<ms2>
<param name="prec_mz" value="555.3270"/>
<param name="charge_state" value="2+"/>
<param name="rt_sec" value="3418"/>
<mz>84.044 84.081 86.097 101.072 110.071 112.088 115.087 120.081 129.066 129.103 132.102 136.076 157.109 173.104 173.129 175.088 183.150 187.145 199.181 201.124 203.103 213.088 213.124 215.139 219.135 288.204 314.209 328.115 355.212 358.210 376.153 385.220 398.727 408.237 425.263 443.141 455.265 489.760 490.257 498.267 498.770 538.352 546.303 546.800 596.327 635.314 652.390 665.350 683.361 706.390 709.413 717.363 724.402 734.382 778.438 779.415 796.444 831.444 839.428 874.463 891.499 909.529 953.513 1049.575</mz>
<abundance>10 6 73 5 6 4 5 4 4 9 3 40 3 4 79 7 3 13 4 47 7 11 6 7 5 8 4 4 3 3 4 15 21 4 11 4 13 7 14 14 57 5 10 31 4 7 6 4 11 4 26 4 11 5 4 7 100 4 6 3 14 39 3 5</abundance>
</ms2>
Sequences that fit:
- SLISGNLHRI, 99%
Calculated mass: 1108.6353 Da; Error: +3.7 ppm; Bonds covered: 8 of 9; Organism: Homo sapiens; Neutral mass: 1108.639 Da; Residues the ladder does not order: S1-L2
Peak annotations:
86.097,immonium L/I
110.071,immonium H
112.088,immonium R-NH3
132.102,y1
173.129,a2
201.124,b2
288.204,y2
314.209,b3
355.212,y6++
398.727,y7++
408.237,y3-NH3
425.263,y3
455.265,y8++
538.352,y4
652.390,y5
709.413,y6
778.438,y7-H2O
779.415,y7-NH3
796.444,y7
909.529,y8
Likely co-fragmented peptide: RLDSYVRSL (2+), giving y2 219.135, b3 385.220, b5 635.314, y6 724.402, b6 734.382, y7 839.428

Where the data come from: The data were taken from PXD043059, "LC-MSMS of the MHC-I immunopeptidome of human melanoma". The specimen is from Homo sapiens. Recorded for this sample: extract: MHC class I immunoprecipitated peptides. Sample preparation did not include digestion with a protease. Instrument used: orbitrap.